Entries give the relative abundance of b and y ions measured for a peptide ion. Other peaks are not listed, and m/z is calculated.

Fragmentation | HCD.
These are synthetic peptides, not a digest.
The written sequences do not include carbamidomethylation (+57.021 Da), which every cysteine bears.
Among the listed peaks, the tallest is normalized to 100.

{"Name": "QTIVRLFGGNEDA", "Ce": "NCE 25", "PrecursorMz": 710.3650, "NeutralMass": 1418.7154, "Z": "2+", "peak_mz": [205.082,230.114,334.124,343.198,505.189,562.210,598.367,608.328,665.841,709.279,711.451,822.363,858.520,915.541,972.562,978.464,1077.532,1086.605,1190.616,1215.648,1291.664], "intensity": [53,59,25,33,26,62,22,36,90,25,52,21,100,41,19,64,44,23,71,32,16], "assignment": ["y2+","b2+","y3+","b3+","y5+","y6+","b5+","b11++","b12++","y7+","b6+","y8+","b7+","b8+","b9+","y9+","y10+","b10+","y11+","b11+","y12+"]}

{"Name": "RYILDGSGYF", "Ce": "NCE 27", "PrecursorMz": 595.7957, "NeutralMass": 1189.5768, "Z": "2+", "peak_mz": [166.086,320.172,329.150,359.698,386.171,403.214,431.725,433.256,473.203,513.256,546.340,645.251,661.367,718.388,758.336,805.420,862.442,1025.505], "intensity": [62,2,14,1,1,2,2,10,1,3,25,4,11,10,5,14,100,78], "assignment": ["y1+","b2+","y2+","b6++","y3+","b7++","b8++","b3+","y4+","b9++","b4+","y6+","b5+","b6+","y7+","b7+","b8+","b9+"]}

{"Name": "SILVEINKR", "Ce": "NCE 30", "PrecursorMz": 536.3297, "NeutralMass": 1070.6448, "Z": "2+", "peak_mz": [175.119,201.123,303.214,314.207,330.195,379.730,413.276,417.257,436.272,492.814,530.341,542.318,659.383,758.452,871.536], "intensity": [12,87,3,46,7,24,8,11,100,9,25,3,81,75,77], "assignment": ["y1+","b2+","y2+","b3+","y5++","y6++","b4+","y3+","y7++","y8++","y4+","b5+","y5+","y6+","y7+"]}

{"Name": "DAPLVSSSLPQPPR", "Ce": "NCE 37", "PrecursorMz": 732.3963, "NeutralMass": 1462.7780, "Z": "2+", "peak_mz": [175.119,187.071,272.172,284.124,369.224,397.208,496.277,497.283,583.309,594.336,707.420,794.452,881.484,968.516,1067.584,1180.668,1277.721], "intensity": [12,5,3,52,41,20,6,3,2,60,12,21,29,100,39,8,2], "assignment": ["y1+","b2+","y2+","b3+","y3+","b4+","b5+","y4+","b6+","y5+","y6+","y7+","y8+","y9+","y10+","y11+","y12+"]}